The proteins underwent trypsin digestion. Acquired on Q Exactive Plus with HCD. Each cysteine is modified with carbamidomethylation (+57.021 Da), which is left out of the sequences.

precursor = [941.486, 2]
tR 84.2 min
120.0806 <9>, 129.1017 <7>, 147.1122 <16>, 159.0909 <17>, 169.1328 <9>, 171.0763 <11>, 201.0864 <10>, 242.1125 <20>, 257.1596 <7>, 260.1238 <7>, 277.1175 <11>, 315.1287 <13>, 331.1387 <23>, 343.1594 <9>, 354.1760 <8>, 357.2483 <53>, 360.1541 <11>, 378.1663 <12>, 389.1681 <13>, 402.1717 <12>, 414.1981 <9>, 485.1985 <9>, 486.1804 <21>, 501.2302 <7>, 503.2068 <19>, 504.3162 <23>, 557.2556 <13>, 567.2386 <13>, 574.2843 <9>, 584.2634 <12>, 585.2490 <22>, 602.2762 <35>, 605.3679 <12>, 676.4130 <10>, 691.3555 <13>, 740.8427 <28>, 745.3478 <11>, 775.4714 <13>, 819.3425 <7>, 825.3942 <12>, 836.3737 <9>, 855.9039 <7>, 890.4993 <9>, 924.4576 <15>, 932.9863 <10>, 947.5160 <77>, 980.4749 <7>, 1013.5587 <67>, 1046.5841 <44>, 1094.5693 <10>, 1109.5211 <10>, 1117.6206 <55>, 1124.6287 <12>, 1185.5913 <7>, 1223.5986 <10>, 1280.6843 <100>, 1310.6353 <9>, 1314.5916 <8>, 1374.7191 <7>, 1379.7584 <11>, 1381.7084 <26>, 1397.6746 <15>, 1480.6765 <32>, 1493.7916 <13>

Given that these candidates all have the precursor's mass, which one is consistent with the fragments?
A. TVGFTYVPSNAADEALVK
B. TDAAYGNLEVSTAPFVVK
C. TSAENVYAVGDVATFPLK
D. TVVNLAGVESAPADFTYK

Answer: C

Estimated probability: 0.99
Fragment annotation: 120.08 imm F; 129.10 y(1)-18; 147.11 y(1); 171.08 b(2)-18; 201.09 internal AE; 242.11 b(3)-18; 260.12 b(3); 315.13 internal AEN; 343.16 internal ENV; 357.25 y(3); 389.17 b(4); 414.20 internal AENV; 485.20 b(5)-18; 486.18 b(5)-17; 503.21 b(5); 504.32 y(4); 574.28 a(6); 584.26 b(6)-18; 585.25 b(6)-17; 602.28 b(6); 605.37 y(5); 775.47 y(7); 819.34 b(8)-17; 836.37 b(8); 890.50 y(8); 947.52 y(9); 1046.58 y(10); 1117.62 y(11); 1280.68 y(12); 1379.76 y(13); 1493.79 y(14)